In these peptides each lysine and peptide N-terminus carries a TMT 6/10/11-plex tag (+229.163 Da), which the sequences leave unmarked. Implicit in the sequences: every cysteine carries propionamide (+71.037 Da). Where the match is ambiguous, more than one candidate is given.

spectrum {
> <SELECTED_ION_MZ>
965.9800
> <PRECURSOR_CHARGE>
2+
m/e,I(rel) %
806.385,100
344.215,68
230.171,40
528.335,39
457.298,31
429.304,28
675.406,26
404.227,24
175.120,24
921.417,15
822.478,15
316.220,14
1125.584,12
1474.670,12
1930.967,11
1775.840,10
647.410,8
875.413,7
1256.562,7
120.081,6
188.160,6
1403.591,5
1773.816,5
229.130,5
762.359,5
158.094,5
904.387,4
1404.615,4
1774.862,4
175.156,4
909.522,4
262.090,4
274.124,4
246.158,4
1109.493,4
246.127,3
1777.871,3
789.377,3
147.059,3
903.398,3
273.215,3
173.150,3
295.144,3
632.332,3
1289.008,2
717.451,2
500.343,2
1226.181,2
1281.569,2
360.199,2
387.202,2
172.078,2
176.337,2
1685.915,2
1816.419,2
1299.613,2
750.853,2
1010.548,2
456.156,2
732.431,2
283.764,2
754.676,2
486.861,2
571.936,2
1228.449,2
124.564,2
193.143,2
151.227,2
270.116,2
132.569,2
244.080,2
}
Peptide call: NIAFFSTN[+0.9840]CVEGTAR (very strong, 99%)
Mass error: -0.2 ppm | Matched intensity: 81% | Bonds covered: 11 of 14 | Protein: Sodium/potassium-transporting ATPase subunit alpha-1 (Atp1a1, Q8VDN2) | Position in protein: 241-255 | Neutral mass: 1929.945 Da
Annotated peaks:
- 175.120: y1
- 246.158: y2
- 404.227: y4
- 632.332: y6
- 806.385: y7
- 921.417: y8
- 1109.493: y10
- 1256.562: y11
- 1474.670: y13
- 344.215: b1
- 457.298: b2
- 528.335: b3
- 675.406: b4
- 822.478: b5
- 1010.548: b7
- 1125.584: b8
- 158.094: y1-NH3
- 229.130: y2-NH3
- 387.202: y4-NH3
- 903.398: y8-H2O
- 904.387: y8-NH3
- 316.220: a1
- 429.304: a2
- 500.343: a3
- 647.410: a4
- 1930.967: p
- 246.127: internal CV-CO
- 274.124: internal CV
- 295.144: internal FF
- 120.081: F immonium
- 230.171: cleaved tag

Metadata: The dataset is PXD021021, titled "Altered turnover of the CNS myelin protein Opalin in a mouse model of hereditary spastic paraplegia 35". Organism: Mus musculus. Sample details: material: brain myelin; mixed conditions: wild type and FA2H knockout at 6, 13 and 17 months. Protein cleavage by trypsin. MS instrument: LTQ Orbitrap Velos. Multiply charged fragments may be listed at their singly charged m/z, since the data were charge-deconvoluted.